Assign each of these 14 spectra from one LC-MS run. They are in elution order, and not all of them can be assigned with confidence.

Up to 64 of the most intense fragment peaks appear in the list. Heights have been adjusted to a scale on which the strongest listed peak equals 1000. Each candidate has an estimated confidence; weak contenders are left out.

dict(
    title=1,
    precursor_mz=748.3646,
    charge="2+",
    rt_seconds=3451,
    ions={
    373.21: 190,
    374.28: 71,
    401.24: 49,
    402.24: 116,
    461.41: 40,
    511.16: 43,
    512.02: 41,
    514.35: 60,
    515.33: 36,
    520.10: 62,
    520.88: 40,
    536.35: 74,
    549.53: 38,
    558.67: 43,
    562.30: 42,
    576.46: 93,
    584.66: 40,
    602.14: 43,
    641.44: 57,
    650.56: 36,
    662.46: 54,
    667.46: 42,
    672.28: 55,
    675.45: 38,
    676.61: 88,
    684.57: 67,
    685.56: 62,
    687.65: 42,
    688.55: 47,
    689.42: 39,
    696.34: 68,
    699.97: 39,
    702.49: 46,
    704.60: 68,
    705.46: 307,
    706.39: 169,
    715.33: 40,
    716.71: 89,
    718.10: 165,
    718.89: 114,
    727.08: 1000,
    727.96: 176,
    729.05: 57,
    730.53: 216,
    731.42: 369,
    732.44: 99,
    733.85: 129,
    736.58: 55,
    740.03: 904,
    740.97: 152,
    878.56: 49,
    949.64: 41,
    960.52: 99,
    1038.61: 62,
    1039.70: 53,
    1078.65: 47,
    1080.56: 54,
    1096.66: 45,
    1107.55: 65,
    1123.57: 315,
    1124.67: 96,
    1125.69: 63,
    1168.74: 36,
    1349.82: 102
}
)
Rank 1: [Carbamyl]-TALEMRTNYPEK [70%]
Peak assignments:
y3	373.21
y4	536.35
y11++	676.61
b8	960.52
y8	1038.61
b9	1123.57
b9 isotope	1124.67
b11	1349.82

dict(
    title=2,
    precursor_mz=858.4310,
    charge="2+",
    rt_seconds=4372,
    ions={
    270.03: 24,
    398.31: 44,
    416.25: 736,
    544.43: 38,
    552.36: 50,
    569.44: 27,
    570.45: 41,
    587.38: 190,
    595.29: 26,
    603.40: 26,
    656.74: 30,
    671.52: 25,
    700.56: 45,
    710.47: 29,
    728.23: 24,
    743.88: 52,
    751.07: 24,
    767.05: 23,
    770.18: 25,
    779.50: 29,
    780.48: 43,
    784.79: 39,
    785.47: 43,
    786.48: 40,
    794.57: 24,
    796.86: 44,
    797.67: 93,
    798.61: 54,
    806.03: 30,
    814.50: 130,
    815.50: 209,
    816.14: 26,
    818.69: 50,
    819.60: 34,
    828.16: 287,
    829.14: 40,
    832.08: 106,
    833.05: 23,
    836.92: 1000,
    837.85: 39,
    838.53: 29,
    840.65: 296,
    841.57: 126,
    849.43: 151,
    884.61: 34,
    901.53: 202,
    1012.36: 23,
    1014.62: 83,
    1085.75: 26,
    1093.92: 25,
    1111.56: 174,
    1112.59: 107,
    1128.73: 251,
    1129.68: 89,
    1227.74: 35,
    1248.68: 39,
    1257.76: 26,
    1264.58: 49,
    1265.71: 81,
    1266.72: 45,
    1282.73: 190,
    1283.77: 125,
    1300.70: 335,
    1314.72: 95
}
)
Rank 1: ENSASVNLSNLK[Carbamyl]PGDK [90%]
Peak assignments:
y4-H2O	398.31
y4	416.25
y5-H2O	569.44
y5	587.38
y6	700.56
y7	814.50
b8	815.50
precursor-H2O++	849.43
y8	901.53
y9	1014.62
b11-H2O	1111.56
y10	1128.73
y11	1227.74
b12-H2O	1282.73
b12-H2O isotope	1283.77
b12	1300.70
y12	1314.72

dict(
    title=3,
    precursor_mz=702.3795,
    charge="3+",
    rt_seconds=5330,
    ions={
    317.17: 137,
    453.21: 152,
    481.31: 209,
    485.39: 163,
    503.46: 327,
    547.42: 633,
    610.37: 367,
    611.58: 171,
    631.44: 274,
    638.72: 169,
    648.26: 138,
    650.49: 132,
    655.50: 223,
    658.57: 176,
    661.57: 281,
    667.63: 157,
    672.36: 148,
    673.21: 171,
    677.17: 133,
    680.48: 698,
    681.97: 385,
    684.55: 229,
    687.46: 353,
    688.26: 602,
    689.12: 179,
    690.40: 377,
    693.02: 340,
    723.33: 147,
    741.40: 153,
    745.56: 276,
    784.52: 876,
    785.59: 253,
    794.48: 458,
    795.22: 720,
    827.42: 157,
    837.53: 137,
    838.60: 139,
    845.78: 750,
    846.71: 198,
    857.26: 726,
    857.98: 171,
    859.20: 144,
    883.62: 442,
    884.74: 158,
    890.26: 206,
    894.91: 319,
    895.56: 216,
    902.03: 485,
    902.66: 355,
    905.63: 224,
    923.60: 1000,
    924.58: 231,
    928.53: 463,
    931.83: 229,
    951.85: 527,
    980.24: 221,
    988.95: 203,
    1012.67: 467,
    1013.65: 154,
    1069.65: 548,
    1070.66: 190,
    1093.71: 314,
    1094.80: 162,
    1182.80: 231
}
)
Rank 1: [Carbamyl]-ITRAGIEVEGIEYKGEGIK [75%]
Peak assignments:
b4	485.39
y5	503.46
y10++	547.42
y6	631.44
b6	655.50
y12++	661.57
b7	784.52
b7 isotope	785.59
y7	794.48
b8	883.62
b8 isotope	884.74
b16++	894.91
y8-H2O	905.63
y8	923.60
b18++	980.24
b9	1012.67
b9 isotope	1013.65
b10	1069.65
b10 isotope	1070.66
y10	1093.71
y10 isotope	1094.80
b11	1182.80

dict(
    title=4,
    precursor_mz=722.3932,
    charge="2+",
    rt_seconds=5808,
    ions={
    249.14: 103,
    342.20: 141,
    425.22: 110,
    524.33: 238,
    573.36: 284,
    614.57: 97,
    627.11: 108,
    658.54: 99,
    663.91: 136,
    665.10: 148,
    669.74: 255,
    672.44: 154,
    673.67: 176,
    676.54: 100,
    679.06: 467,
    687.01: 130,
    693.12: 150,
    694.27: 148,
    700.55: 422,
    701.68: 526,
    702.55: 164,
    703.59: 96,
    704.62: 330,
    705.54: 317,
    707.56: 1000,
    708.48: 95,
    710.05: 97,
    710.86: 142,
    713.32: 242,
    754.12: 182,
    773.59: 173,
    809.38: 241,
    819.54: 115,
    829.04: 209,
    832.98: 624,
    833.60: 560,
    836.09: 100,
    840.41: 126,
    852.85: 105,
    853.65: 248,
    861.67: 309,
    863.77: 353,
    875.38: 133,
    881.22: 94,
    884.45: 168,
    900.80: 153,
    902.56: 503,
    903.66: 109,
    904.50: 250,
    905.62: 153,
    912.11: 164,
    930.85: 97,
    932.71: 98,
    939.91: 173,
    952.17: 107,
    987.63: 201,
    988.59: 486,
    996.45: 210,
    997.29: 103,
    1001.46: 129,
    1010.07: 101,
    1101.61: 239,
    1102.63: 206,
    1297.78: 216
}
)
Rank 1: [Carbamyl]-ANITVETVNQAIK [60%]
Peak assignments:
b3	342.20
b4-H2O	425.22
b5-H2O	524.33
y5	573.36
y6	672.44
precursor-H2O++	713.32
y7	773.59
y8	902.56
y8 isotope	903.66
y9	1001.46
b12	1297.78

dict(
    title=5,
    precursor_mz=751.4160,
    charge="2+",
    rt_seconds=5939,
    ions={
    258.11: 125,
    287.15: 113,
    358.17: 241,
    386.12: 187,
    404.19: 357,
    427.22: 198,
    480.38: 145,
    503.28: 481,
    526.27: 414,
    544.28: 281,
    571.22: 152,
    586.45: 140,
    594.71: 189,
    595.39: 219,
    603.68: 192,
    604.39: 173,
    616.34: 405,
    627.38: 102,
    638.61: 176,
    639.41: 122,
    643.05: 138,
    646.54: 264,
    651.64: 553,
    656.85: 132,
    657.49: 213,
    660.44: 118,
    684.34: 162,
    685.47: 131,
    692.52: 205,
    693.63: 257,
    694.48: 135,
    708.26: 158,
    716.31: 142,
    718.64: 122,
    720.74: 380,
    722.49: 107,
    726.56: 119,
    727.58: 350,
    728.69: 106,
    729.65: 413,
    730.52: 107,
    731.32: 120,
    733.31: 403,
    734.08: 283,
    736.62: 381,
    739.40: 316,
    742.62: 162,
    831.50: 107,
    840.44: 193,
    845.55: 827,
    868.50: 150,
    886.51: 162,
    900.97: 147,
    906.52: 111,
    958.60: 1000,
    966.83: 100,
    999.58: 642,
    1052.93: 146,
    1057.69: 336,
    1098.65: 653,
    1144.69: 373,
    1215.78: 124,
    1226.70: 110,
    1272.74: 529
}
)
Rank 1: [Carbamidomethyl]-TAGASVLTQLVQEK [70%]
Peak assignments:
b3	287.15
b4	358.17
y3	404.19
b5-H2O	427.22
y4	503.28
b6-H2O	526.27
b6	544.28
y5	616.34
b7	657.49
precursor-H2O++	742.62
y7	845.55
b9-H2O	868.50
b9	886.51
y8	958.60
b10	999.58
y9	1057.69
b11	1098.65
y10	1144.69
y11	1215.78
b12	1226.70
y12	1272.74

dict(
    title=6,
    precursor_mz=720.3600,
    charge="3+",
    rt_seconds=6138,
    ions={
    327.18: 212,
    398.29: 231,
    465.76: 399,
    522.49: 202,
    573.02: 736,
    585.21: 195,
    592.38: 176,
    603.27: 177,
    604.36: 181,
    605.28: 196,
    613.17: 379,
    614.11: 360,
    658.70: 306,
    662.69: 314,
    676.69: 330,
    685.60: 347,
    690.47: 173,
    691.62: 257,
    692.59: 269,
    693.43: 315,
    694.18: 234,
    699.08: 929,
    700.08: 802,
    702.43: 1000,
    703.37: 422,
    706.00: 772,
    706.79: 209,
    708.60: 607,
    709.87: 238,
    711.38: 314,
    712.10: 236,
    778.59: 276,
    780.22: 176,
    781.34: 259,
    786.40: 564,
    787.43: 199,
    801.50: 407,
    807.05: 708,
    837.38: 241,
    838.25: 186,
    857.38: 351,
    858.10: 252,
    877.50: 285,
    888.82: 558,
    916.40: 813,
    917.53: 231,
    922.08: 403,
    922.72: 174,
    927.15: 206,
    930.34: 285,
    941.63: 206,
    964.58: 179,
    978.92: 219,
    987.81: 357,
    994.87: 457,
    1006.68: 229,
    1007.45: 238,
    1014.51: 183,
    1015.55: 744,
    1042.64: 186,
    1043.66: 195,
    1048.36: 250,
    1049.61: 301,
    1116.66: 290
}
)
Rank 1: [Carbamyl]-AAMETGVARITVDPEEVAEK [75%]
Peak assignments:
b9++	465.76
b10++	522.49
b11++	573.02
b6	604.36
y12++	693.43
y14++	778.59
y7	801.50
y15++	807.05
b16++ or y16++	857.38
y8	916.40
y8 isotope	917.53
y17++	922.08
b9	930.34
y18++	987.81
b19++	1007.45
y9	1015.55
b10	1043.66
y10	1116.66

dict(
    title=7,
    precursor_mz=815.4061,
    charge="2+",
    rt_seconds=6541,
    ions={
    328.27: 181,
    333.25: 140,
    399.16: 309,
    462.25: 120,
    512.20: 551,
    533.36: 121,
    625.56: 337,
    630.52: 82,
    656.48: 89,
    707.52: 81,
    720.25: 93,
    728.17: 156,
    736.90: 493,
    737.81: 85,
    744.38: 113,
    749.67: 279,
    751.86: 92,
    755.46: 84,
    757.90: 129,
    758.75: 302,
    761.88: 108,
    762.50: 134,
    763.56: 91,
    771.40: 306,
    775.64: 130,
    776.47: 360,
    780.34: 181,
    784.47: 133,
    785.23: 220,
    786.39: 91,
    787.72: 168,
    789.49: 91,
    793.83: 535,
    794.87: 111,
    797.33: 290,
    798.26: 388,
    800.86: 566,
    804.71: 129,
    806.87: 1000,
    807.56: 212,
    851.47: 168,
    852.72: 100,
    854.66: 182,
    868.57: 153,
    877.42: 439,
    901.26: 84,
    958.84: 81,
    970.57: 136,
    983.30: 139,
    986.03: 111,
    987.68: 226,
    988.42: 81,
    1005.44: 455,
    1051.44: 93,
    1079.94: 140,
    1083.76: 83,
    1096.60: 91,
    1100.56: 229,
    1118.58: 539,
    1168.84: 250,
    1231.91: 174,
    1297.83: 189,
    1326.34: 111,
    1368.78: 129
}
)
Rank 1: [Carbamyl]-NIGAILQTDQAEADK [90%]
Peak assignments:
b3	328.27
y3	333.25
b4	399.16
y4	462.25
b5	512.20
y5	533.36
b6	625.56
y14++	736.90
y7	776.47
precursor-H2O++	806.87
b8	854.66
y8	877.42
y9	1005.44
y10-H2O	1100.56
y10	1118.58
b11	1168.84
y11	1231.91
b12	1297.83
b13	1368.78

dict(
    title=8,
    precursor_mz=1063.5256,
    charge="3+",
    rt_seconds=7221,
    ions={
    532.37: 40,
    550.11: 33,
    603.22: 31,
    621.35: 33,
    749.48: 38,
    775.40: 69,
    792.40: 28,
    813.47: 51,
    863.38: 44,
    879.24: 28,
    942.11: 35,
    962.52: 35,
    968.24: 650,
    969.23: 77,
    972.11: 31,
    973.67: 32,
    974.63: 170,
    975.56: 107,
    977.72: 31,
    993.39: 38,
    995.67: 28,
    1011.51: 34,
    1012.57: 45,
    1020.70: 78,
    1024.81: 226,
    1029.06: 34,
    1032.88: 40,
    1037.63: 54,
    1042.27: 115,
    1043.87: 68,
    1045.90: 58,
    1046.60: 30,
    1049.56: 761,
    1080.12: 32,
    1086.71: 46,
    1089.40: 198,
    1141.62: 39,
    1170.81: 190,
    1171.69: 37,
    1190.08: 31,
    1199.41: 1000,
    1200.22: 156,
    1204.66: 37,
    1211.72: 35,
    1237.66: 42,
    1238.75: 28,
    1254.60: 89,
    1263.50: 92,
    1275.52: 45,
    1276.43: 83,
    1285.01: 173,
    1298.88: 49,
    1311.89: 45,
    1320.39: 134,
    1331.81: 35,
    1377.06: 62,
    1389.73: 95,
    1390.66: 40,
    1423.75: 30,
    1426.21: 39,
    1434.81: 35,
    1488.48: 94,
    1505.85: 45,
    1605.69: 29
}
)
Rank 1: YASDLAK[Carbamyl]GYEIPIVHVNADDPEAC[Carbamidomethyl]LSAVK [85%]
Peak assignments:
b5	550.11
b6	621.35
b7	792.40
y15++	813.47
y18++	968.24
y9	974.63
y9 isotope	975.56
b9	1012.57
y19++	1024.81
y10 or y20++	1089.40
b10	1141.62
y21++	1170.81
y22++	1199.41
y11	1204.66
b11-NH3	1237.66
b11-NH3 isotope	1238.75
b11	1254.60
y12	1275.52
y23++	1285.01
y24++	1320.39
y13	1389.73
y13 isotope	1390.66
y14	1488.48

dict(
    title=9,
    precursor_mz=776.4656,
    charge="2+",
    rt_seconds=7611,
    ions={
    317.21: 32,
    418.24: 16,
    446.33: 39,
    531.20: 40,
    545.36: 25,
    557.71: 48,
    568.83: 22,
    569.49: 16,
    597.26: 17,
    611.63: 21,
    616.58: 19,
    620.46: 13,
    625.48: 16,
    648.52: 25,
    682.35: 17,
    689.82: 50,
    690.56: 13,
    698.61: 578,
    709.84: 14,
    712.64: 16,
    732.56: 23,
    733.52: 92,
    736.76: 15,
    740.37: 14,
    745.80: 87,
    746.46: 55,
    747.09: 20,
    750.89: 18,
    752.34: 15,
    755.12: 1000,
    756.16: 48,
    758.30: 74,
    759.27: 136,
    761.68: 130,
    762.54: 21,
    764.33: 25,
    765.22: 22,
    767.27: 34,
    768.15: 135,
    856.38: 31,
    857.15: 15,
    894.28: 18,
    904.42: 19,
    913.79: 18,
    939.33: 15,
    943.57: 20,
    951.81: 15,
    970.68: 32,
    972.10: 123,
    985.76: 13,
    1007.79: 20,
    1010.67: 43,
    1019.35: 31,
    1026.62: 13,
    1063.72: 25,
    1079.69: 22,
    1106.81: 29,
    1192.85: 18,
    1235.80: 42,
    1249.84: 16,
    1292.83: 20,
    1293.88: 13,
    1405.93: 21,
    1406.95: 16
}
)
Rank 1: [Carbamyl]-LPNGTIRVLVEGLK [85%]
Peak assignments:
y3	317.21
y4	446.33
y5	545.36
y13++	698.61
b9	1007.79
b10	1106.81
b11	1235.80
b12	1292.83
b12 isotope	1293.88
b13	1405.93
b13 isotope	1406.95

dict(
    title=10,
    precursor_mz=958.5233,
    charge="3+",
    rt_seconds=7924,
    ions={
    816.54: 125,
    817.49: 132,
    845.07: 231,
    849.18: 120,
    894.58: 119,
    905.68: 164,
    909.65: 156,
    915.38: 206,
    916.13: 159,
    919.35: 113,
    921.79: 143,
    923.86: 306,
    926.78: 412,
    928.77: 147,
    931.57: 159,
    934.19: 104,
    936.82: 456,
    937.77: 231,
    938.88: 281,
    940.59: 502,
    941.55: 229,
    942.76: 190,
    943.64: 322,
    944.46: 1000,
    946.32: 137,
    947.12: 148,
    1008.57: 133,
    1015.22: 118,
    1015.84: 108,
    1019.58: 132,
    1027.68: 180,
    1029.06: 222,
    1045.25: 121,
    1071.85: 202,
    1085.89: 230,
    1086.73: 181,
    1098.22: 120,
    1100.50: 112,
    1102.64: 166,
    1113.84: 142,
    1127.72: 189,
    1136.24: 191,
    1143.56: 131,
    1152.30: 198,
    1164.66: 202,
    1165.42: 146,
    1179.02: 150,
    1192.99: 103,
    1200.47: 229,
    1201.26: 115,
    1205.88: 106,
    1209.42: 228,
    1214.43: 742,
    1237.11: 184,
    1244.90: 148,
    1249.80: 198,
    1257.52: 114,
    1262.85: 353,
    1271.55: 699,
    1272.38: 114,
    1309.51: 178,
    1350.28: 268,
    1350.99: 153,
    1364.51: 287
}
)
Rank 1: [Carbamyl]-NLIRQTVFAVSTSETRPILTGVNWK [45%]
Peak assignments:
y7	817.49
y15++	845.07
y16++	894.58
b16++	923.86
y9	1027.68
b18++	1029.06
b19++	1085.89
b20++	1136.24
b21++	1164.66
b22++	1214.43
b23++	1271.55
b24++	1364.51

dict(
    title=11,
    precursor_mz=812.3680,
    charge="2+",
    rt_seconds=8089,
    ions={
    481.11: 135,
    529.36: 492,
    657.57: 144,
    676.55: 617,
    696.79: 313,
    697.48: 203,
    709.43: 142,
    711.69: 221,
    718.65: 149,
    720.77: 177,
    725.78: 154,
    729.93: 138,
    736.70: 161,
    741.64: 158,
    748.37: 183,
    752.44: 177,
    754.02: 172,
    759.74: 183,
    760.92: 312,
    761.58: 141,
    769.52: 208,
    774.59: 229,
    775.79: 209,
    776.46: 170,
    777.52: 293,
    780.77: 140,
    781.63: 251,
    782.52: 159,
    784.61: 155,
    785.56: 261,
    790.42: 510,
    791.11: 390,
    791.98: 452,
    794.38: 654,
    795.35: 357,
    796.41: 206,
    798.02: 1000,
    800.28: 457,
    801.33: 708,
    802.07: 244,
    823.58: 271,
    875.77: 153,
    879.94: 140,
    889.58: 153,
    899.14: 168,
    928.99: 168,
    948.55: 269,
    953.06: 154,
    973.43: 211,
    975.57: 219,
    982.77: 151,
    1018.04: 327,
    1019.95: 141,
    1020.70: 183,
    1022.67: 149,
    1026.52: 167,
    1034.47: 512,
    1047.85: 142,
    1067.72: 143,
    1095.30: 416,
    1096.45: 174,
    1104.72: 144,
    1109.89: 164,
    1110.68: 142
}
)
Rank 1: no confident match

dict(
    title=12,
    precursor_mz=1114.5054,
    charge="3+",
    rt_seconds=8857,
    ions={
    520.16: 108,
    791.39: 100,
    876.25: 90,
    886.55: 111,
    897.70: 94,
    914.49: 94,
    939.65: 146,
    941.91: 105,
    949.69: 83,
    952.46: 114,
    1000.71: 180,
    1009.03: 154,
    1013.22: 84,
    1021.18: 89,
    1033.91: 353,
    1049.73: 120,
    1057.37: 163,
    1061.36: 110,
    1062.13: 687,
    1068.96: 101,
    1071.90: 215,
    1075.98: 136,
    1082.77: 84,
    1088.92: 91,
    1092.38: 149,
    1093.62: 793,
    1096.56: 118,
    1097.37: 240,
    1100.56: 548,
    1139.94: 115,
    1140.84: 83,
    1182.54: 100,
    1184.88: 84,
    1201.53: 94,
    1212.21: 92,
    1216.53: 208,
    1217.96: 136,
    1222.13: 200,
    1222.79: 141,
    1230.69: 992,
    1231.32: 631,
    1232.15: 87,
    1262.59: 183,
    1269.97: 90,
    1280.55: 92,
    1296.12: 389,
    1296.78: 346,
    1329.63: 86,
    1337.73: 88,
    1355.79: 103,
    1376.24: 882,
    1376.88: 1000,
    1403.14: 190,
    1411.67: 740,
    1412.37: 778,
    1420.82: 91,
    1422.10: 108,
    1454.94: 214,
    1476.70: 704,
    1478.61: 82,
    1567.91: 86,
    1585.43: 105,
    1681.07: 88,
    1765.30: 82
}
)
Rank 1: [Carbamyl]-EAFEAC[Carbamidomethyl]MPIFSLMGENIQYQGPAGSGQHTK [35%]
Peak assignments:
b4	520.16
y17++	886.55
y10	939.65
y26+++	941.91
y28+++	1033.91
y29+++	1057.37
b9	1092.38
y22++	1182.54
y12 or y23++	1230.69
y24++	1296.12
y25++	1376.24
y26++	1411.67
y29++	1585.43

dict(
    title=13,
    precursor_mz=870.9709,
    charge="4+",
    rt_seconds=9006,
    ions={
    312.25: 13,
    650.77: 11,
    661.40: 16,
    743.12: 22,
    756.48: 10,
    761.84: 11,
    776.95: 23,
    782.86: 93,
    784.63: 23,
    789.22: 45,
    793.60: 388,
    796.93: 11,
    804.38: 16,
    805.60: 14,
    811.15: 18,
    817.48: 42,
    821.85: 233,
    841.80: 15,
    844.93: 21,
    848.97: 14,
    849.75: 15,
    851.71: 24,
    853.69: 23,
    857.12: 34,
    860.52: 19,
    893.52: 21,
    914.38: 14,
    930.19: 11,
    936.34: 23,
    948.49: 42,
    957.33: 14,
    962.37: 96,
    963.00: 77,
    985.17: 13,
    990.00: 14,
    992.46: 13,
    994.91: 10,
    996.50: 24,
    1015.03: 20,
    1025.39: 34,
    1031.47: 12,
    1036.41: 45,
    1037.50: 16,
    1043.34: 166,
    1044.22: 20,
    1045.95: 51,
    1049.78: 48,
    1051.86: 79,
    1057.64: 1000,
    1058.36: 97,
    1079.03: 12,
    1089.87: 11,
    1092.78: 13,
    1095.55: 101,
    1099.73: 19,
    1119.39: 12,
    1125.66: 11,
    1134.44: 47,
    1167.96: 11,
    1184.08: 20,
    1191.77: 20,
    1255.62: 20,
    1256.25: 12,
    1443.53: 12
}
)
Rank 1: unassigned

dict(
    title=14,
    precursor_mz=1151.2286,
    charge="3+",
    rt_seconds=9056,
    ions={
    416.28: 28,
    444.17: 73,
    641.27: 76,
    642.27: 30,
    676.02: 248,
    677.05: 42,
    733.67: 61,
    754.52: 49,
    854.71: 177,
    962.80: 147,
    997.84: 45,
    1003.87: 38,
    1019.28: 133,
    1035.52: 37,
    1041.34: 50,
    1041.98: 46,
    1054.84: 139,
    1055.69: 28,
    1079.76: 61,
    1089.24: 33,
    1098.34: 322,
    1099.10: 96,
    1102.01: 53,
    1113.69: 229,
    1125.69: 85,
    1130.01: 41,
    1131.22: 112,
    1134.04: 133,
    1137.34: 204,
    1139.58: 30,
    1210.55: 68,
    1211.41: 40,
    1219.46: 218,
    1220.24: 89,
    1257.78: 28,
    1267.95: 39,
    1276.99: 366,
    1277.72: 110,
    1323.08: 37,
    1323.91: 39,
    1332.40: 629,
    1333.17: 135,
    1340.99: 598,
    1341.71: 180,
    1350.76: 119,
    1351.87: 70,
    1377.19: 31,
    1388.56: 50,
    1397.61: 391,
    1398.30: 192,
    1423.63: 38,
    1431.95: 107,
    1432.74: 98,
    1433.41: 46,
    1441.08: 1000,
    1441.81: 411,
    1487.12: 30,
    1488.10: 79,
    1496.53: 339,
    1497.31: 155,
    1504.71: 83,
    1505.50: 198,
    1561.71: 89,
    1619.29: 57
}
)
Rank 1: [Carbamyl]-ATDLQSIQDEISALTDEIDGISNRTEFNGKK [75%]
Peak assignments:
a4	416.28
b4	444.17
b6-H2O	641.27
y12++	676.02
y13++	733.67
b7-H2O	754.52
y15++	854.71
y17++	962.80
y18++	1019.28
y28+++	1041.34
y19++	1054.84
y20-H2O++	1089.24
y20++	1098.34
y22++	1219.46
b11	1257.78
y23++	1276.99
y24++	1340.99
y12	1350.76
y12 isotope	1351.87
y25++ or b13-H2O	1397.61
y26-H2O++	1431.95
y26++	1441.08
y27++	1504.71
y28++ or y14-NH3	1561.71

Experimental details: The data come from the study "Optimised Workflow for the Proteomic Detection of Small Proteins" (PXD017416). Sampled organism(s): Bacillus subtilis subsp. subtilis str. 168. Recorded for this sample: strain: 168 trp+; material: cells; extract: Lys-C digest; method: LTQ Orbitrap Elite, CID. Precursor fragmentation: CID. MS2 resolution: low (0.5 m/z tolerance).